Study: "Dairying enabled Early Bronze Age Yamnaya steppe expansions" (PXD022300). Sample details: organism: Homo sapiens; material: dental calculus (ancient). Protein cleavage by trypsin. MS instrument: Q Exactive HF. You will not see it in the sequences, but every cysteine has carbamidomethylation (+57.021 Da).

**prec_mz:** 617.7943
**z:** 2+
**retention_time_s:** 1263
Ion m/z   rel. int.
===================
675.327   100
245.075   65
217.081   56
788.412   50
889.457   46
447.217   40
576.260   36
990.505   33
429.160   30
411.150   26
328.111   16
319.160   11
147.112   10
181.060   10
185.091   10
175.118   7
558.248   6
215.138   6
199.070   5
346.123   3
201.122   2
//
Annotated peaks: 147.112 (y1), 215.138 (int. TI), 217.081 (a2), 245.075 (b2), 319.160 (y3), 328.111 (b3-H2O), 346.123 (b3), 429.160 (b4-H2O), 447.217 (y5), 558.248 (y6-H2O), 576.260 (y6), 675.327 (y7), 788.412 (y8), 889.457 (y9), 990.505 (y10)
Peptide: DETTIVEGAGDK
Conf.: tentative, 50%
Could also be: DETTLVEGAGDK - tentative, 50%
These differ only by I and L, which have the same mass.